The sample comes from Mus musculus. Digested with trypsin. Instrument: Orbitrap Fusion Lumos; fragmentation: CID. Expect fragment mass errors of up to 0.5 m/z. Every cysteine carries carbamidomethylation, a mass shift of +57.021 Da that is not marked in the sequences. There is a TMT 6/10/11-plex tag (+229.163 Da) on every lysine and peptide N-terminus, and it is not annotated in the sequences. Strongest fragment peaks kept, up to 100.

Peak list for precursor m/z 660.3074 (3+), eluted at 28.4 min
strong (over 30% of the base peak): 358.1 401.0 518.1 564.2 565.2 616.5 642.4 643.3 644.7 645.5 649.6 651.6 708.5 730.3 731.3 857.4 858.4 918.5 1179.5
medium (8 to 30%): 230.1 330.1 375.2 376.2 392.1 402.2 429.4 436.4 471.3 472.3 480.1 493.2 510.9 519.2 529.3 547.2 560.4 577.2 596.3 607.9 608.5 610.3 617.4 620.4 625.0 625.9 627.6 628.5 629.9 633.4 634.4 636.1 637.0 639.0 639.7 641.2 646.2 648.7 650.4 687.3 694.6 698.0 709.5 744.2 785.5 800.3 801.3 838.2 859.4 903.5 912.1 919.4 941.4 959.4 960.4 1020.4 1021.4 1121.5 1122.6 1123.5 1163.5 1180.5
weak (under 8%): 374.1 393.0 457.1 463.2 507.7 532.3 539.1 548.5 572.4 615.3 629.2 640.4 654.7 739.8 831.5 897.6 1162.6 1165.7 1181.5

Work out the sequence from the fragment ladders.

Precursor m/z 660.3074, charge 3+, neutral mass 1977.900 Da.

Stepping through the y ions from the C-terminus, beginning from water plus a proton (19.018):
y? 392.1: +373.1 = an unassigned stretch
y? 493.2: +101.1 = T
y? 564.2: +71.0 = A
y? 800.3: +236.1 = tentatively H + V, order unknown
y? 857.4: +57.1 = G
y? 1020.4: +163.0 = Y
y? 1121.5: +101.1 = T
From the last y ion to the intact peptide (MH+): 857.4 = an unassigned stretch

Reading from the N-terminal end, the b series starts at a proton (1.007):
b1 358.1: +357.1 = Q with the terminal +229.16
b2 518.1: +160.0 = C(+57.02)
b3 615.3: +97.2 = P
b4 730.3: +115.0 = D
b6 959.4: +229.1 = tentatively D + N, or Q + T, order unknown
b7 1122.6: +163.2 = Y
b8 1179.5: +56.9 = G

Between the cleavages of b 730.3 and y 1121.5, by the precursor mass: 128.1 = Q

Reading, N- to C-terminus: QCPDQTYG<236.1>AT<373.1> (unresolved stretches are given as masses).

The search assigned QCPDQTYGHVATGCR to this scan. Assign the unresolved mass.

236.1 Da is HV, whose residues add up to 236.127.
373.1 Da is GC(+57.02)R, whose residues add up to 373.153.
Peptide mass: 1977.899 Da (calculated).

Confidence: 99%
Interpreted peaks: 358.1 -> b1, 374.1 -> y3-18, 392.1 -> y3, 401.0 -> y7^2, 429.4 -> y8^2, 493.2 -> y4, 510.9 -> y9^2, 518.1 -> b2, 519.2 -> b2+i, 547.2 -> y5-17, 564.2 -> y5, 565.2 -> y5+i, 615.3 -> b3, 708.5 -> b10^2, 730.3 -> b4, 785.5 -> b12-18^2, 800.3 -> y7, 857.4 -> y8, 941.4 -> b6-18, 959.4 -> b6, 960.4 -> b6+i, 1020.4 -> y9, 1021.4 -> y9+i, 1121.5 -> y10, 1122.6 -> b7, 1179.5 -> b8, 1180.5 -> b8+i